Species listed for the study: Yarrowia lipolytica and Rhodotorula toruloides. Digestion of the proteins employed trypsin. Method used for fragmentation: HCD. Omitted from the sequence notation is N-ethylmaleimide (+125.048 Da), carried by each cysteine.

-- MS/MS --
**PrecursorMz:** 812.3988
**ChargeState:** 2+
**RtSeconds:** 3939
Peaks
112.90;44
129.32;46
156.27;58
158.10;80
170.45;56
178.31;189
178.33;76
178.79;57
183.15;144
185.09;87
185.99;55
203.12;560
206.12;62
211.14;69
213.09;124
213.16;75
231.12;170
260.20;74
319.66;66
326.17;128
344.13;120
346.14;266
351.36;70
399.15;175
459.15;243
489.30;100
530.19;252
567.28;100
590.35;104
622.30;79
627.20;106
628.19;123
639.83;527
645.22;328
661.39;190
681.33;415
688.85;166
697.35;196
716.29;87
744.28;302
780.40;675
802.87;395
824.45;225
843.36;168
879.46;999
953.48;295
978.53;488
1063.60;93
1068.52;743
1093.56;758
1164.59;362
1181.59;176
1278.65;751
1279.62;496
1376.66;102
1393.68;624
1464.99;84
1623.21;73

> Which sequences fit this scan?
MVDPIDEYATTQLK
Chance of being right: 99%

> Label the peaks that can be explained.
  183.15 internal PI-CO
  185.09 internal DP-CO
  203.12 a2
  211.14 internal PI
  213.09 internal DP
  231.12 b2
  260.20 y2
  326.17 internal DPI
  346.14 b3
  489.30 y4
  590.35 y5
  639.83 y11++
  661.39 y6
  697.35 y12++
  824.45 y7
  953.48 y8
  1068.52 y9
  1164.59 y10-NH3
  1181.59 y10
  1278.65 y11
  1376.66 y12-NH3
  1393.68 y12

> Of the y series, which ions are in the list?
y2, y4, y5, y6, y7, y8, y9, y10, y11 and y12.

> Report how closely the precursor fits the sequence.
The deviation from the calculated m/z of 812.4004 is -1.9 ppm.

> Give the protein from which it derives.
Hsp90 protein-domain containing protein (AAT19DRAFT_11492, A0A2S9ZWY4, Rhodotorula toruloides), residues 588 to 601 (shared; other genes: 3).

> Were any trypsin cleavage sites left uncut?
Zero missed sites.